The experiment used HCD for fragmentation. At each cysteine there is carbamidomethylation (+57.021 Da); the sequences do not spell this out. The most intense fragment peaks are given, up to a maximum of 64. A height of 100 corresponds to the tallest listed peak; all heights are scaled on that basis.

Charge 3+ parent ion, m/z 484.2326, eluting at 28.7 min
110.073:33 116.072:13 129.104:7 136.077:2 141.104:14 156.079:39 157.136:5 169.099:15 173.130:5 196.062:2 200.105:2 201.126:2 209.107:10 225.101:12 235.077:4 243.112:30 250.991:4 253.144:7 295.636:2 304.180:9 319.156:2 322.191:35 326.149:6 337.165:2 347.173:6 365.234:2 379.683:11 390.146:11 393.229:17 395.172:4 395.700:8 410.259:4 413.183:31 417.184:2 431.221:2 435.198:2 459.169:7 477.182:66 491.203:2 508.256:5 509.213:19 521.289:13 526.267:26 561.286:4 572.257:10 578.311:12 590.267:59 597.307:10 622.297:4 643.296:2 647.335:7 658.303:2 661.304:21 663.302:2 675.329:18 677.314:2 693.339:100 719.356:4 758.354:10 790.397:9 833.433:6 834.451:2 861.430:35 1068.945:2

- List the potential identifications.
  1) ALHAQGDPALSM(ox)SH, firm, 99%

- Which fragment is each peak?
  {"156.079": "y1", "243.112": "y2", "390.146": "y3", "477.182": "y4", "590.267": "y5", "295.636": "y5++", "661.304": "y6", "758.354": "y7", "379.683": "y7++", "322.191": "b3", "393.229": "b4", "521.289": "b5", "578.311": "b6", "693.339": "b7", "347.173": "b7++", "790.397": "b8", "395.700": "b8++", "861.430": "b9", "431.221": "b9++", "225.101": "y2-H2O", "326.149": "y3-CH4SO", "413.183": "y4-CH4SO", "459.169": "y4-H2O", "526.267": "y5-CH4SO", "572.257": "y5-H2O", "597.307": "y6-CH4SO", "643.296": "y6-H2O", "304.180": "b3-H2O", "561.286": "b6-NH3", "675.329": "b7-H2O", "157.136": "a2", "365.234": "a4", "833.433": "a9", "141.104": "internal PA-CO", "169.099": "internal PA", "173.130": "internal LS-CO", "200.105": "internal AQ", "201.126": "internal LS", "209.107": "internal HA", "235.077": "internal SM(ox)", "337.165": "internal HAQ", "435.198": "internal LSM(ox)S", "110.073": "Imm-H"}

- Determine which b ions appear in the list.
  b3, b4, b5, b6, b7, b8 and b9.